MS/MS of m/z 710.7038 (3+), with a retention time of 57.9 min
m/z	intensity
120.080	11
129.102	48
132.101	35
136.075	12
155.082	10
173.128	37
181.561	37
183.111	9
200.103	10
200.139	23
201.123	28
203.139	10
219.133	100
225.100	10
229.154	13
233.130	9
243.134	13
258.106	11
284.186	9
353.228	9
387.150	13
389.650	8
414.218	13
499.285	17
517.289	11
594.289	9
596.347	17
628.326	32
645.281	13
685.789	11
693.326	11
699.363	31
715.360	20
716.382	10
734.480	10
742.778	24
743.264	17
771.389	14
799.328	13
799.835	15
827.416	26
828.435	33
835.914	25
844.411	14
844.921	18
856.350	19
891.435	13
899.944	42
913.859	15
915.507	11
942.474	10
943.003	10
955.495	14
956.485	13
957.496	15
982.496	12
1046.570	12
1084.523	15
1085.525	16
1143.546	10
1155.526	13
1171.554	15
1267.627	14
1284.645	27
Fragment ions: y2 at 219.133, b16++ at 899.944, y1 at 132.101, y7-H2O at 828.435, b6 at 628.326, b7 at 699.363, y2-H2O at 201.123, b12 at 1284.645, b8 at 827.416, b15++ at 835.914, b2 at 200.139, b5 at 499.285, b10 13C at 1085.525, b11 at 1171.554, b10 at 1084.523, b14++ at 771.389, b9 at 955.495, b12-NH3 at 1267.627, b17++ at 956.485, b16-NH3++ at 891.435, internal-EEQ at 387.150, b8++ at 414.218, internal-LE at 243.134, y9 at 1046.570, internal-QE at 258.106, internal-AQ at 200.103, b2-NH3 at 183.111
ID: AKADLEAQQESLKEEQLSL (very high, 99%)
Modified residues: none
Monoisotopic mass: 2129.0852 Da
Bonds covered: 14 of 18
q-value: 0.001
Residues the ladder does not order: A1-K2, A3-L5, K13-E14

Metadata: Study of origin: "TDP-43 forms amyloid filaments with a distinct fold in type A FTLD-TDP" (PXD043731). The sample analysed here came from Homo sapiens. The digestion used chymotrypsin. Run on Orbitrap Eclipse, fragmented with HCD.